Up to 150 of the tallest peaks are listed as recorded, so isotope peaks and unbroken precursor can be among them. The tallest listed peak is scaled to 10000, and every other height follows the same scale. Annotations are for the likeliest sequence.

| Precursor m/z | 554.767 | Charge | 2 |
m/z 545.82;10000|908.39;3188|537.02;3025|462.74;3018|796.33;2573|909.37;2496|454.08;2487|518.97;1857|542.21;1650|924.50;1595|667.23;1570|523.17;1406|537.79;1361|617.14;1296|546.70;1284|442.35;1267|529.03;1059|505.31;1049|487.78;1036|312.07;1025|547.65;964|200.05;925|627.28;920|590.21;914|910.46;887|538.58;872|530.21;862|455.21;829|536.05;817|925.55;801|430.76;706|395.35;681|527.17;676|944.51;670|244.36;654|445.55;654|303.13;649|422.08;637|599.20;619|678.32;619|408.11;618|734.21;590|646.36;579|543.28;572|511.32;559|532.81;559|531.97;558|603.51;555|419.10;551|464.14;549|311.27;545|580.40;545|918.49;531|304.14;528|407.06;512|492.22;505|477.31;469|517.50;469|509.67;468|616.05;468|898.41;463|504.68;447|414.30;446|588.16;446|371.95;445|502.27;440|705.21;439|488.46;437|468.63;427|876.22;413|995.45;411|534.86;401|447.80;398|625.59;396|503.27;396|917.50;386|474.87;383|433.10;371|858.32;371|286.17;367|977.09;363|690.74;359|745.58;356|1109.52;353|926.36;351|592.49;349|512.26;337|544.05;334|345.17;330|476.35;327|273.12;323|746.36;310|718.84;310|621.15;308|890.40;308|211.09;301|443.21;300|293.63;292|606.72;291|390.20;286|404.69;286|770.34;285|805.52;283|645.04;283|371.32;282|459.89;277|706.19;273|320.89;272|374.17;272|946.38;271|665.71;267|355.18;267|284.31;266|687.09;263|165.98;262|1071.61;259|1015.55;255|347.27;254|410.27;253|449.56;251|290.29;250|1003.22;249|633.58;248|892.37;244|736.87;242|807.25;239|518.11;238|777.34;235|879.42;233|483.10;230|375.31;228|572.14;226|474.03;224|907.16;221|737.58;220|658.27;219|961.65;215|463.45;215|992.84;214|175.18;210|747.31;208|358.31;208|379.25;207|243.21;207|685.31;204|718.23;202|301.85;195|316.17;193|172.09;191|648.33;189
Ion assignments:
| m/z | ion |
|---|---|
| 175.18 | y1+ |
| 433.10 | y3+ |
| 667.23 | y5+ |
| 796.33 | y6+ |
| 924.50 | y7+ |
| 462.74 | y7++ |
| 995.45 | y8+ |
| 442.35 | b4+ |
| 529.03 | b5+ |
| 658.27 | b6-H2O+ |
| 545.82 | precursor-H2O++ |
| 443.21 | b4+ isotope |
| 925.55 | y7+ isotope |
Proposed sequence: IAQESFEER (confidence 99%)
PTMs: none
Molecular formula: C47H73N13O18
Calculated monoisotopic mass: 1107.5197 Da
Explained intensity: 24%
Bond coverage: 7 of 8
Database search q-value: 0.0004

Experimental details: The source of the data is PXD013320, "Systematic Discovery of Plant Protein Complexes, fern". Origin (species): Ceratopteris richardii. Sample details: run type: fraction series; material: frond extract; extract: native extract, size exclusion chromatography. The enzyme used for digestion was trypsin. Note that the instrument was Orbitrap Fusion. Expect fragment mass errors of up to 0.5 m/z.